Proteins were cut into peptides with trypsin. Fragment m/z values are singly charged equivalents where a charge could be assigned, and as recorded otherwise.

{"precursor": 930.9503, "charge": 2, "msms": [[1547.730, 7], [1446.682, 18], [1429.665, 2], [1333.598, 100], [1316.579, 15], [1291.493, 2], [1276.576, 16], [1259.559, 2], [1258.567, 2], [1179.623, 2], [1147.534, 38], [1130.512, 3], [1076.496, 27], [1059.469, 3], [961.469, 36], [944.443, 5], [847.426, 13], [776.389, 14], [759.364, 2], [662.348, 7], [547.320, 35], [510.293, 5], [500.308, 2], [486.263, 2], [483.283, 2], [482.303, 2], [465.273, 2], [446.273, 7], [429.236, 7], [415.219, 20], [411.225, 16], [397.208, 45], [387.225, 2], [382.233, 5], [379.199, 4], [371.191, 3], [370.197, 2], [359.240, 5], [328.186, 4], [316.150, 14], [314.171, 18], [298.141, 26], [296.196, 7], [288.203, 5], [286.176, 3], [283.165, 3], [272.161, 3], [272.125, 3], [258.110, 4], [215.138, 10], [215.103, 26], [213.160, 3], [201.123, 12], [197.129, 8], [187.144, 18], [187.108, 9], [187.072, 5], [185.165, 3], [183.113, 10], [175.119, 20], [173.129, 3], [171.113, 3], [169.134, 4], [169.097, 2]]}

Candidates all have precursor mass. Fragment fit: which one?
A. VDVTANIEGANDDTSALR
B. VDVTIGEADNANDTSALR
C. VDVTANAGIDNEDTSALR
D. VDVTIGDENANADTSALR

B. b and y ions matched in the spectrum: 12 for A, 18 for B, 12 for C and 14 for D.

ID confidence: 99%
Assigned peaks:
* 171.113 = internal IG
* 173.129 = internal VT-CO
* 175.119 = y1+
* 183.113 = internal VT-H2O
* 187.072 = internal GE
* 187.108 = a2+
* 187.144 = internal TI-CO
* 197.129 = internal TI-H2O
* 201.123 = internal VT
* 215.103 = b2+
* 215.138 = internal TI
* 258.110 = internal GEA
* 272.161 = internal TIG
* 286.176 = a3+
* 288.203 = y2+
* 298.141 = internal DVT-H2O
* 314.171 = b3+
* 316.150 = internal DVT
* 359.240 = y3+
* 371.191 = internal IGEA
* 387.225 = a4+
* 397.208 = b4-H2O+
* 415.219 = b4+
* 429.236 = internal DVTI
* 446.273 = y4+
* 510.293 = b5-H2O+
* 547.320 = y5+
* 662.348 = y6+
* 759.364 = y7-NH3+
* 776.389 = y7+
* 847.426 = y8+
* 944.443 = y9-NH3+
* 961.469 = y9+
* 1059.469 = y10-NH3+
* 1076.496 = y10+
* 1130.512 = y11-NH3+
* 1147.534 = y11+
* 1258.567 = y12-H2O+
* 1259.559 = y12-NH3+
* 1276.576 = y12+
* 1316.579 = y13-NH3+
* 1333.598 = y13+
* 1429.665 = y14-NH3+
* 1446.682 = y14+
* 1547.730 = y15+